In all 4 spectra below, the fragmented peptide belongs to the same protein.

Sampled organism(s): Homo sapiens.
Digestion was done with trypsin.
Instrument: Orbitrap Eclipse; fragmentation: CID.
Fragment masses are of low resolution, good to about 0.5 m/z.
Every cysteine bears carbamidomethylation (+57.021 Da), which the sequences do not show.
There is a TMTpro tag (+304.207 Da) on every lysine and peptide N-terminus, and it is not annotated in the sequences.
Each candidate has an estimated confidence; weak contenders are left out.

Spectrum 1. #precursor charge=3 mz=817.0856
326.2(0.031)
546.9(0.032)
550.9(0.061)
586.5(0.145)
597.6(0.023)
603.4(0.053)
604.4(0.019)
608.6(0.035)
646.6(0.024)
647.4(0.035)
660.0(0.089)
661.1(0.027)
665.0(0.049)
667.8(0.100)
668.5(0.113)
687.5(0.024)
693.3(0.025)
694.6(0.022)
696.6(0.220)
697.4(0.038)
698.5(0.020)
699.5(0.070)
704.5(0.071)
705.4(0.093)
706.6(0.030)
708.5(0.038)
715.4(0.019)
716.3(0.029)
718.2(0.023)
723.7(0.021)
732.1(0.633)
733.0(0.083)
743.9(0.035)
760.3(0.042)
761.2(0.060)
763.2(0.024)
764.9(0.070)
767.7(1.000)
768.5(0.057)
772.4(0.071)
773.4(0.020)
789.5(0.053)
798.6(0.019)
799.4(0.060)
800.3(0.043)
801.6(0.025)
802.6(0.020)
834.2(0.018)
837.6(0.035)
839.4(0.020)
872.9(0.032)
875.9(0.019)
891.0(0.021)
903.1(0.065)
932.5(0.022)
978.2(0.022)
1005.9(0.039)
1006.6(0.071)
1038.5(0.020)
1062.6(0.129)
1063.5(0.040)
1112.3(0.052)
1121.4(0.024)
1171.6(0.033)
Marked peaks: 326.2 y3 +VAH; 586.5 y5 +FL; 715.4 y6 +E; 772.4 y7 +G; 1121.4 y10 +SMM; 667.8 y12^2 +VL; 732.1 y13^2 +E; 872.9 y16^2 +PGQ; 705.4 b4; 708.5 b11^2; 932.5 b15^2; 1062.6 b17^2 +FL; 687.5 b4-H2O; 773.4 y7 iso1
Peptide: VDSVPGQEVLSMMGEFLVAH
P(correct): 99%

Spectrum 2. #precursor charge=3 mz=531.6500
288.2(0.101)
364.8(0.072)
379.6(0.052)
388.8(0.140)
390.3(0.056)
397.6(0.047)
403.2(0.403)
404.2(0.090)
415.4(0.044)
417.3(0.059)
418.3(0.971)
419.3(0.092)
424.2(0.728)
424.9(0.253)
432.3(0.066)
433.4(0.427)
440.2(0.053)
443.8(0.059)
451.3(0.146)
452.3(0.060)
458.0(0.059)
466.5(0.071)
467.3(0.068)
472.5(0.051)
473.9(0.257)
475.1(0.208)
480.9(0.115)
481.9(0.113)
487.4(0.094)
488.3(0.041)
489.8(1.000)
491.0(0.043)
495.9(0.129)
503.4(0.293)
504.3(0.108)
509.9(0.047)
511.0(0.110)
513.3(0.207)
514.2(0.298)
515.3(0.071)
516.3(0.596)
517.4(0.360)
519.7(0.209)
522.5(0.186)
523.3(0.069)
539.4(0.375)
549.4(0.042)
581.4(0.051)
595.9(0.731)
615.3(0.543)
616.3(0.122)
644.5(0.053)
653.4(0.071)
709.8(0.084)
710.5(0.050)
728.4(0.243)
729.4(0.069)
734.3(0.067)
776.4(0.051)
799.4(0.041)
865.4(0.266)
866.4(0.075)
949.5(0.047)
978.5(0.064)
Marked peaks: 288.2 y2 +LR; 403.2 y3 +D; 516.3 y4 +L; 615.3 y5 +V; 728.4 y6 +L; 364.8 y6^2; 799.4 y7 +A; 443.8 y8^2 +S; 418.3 b1 +L; 549.4 b2 +M; 865.4 b6; 433.4 b6^2; 978.5 b7 +L; 489.8 b7^2; 539.4 b8^2 +V; 595.9 b9^2 +L; 653.4 b10^2 +D; 709.8 b11^2 +L; 776.4 b5-H2O; 424.2 b6-H2O^2; 480.9 b7-H2O^2; 390.3 a1; 404.2 y3 iso1; 419.3 b1 iso1; 616.3 y5 iso1; 729.4 y6 iso1; 866.4 b6 iso1
Peptide: LMGTSALVLDLR
P(correct): 99%

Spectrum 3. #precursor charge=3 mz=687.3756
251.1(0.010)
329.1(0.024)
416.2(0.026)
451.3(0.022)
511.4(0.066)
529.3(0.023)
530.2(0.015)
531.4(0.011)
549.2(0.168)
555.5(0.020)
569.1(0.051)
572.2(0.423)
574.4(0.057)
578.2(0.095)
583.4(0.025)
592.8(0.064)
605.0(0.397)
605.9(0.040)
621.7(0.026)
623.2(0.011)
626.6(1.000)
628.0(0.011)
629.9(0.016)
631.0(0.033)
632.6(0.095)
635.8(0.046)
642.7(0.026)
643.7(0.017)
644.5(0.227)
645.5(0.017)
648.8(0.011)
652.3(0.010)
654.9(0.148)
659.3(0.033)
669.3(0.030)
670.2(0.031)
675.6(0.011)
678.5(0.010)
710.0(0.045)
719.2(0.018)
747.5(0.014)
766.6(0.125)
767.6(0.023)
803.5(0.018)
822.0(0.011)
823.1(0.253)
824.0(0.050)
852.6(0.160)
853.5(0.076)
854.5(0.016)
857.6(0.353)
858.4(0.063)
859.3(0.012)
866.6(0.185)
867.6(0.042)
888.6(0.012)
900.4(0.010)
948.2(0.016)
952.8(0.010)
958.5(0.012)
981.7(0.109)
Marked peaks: 329.1 y2 +YF; 416.2 y3 +S; 529.3 y4 +L; 852.6 y7 +PLL; 605.0 b10^2; 710.0 b12^2 +PL; 766.6 b13^2 +L; 823.1 b14^2 +L; 866.6 b15^2 +S; 644.5 b11-H2O^2; 857.6 b15-H2O^2; 853.5 y7 iso1
Peptide: HNPGGPSSAVPLLLSYF
P(correct): 99%

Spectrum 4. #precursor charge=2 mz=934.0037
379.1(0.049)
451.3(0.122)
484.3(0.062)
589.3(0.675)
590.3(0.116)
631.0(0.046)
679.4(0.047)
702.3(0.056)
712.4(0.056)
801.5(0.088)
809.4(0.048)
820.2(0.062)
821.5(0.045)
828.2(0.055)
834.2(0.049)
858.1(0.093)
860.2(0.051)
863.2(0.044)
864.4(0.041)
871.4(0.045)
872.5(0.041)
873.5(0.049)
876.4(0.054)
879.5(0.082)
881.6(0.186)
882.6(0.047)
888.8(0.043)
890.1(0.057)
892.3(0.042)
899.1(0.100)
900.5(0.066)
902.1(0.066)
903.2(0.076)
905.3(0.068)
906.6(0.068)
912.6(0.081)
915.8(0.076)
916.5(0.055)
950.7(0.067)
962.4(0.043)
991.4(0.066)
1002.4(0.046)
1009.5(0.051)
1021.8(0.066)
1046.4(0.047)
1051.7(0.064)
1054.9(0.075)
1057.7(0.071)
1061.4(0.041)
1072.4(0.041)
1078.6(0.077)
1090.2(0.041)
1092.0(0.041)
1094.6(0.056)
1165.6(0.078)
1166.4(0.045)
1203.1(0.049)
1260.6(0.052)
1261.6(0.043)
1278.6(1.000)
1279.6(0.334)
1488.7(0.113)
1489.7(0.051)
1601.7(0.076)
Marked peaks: 379.1 y3 +LCS; 589.3 y5 +PI; 702.3 y6 +I; 876.4 y8 +SS; 679.4 b3 +FNI; 991.4 b7; 1078.6 b8 +S; 1165.6 b9 +S; 1278.6 b10 +I; 1488.7 b12 +PI; 1601.7 b13 +L; 858.1 y8-H2O; 873.5 b6-NH3; 1061.4 b8-NH3; 1260.6 b10-H2O; 590.3 y5 iso1; 1166.4 b9 iso1; 1279.6 b10 iso1; 1489.7 b12 iso1
Peptide: FNIGGPTSSIPILCS
P(correct): 99%

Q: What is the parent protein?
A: Retinol-binding protein 3 (RBP3, P10745).

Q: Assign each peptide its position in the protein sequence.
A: VDSVPGQEVLSMMGEFLVAH (135-154), LMGTSALVLDLR (159-170), HNPGGPSSAVPLLLSYF (480-496), FNIGGPTSSIPILCS (1083-1097).

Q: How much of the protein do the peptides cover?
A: Of 1247 residues, they cover 64 (5%).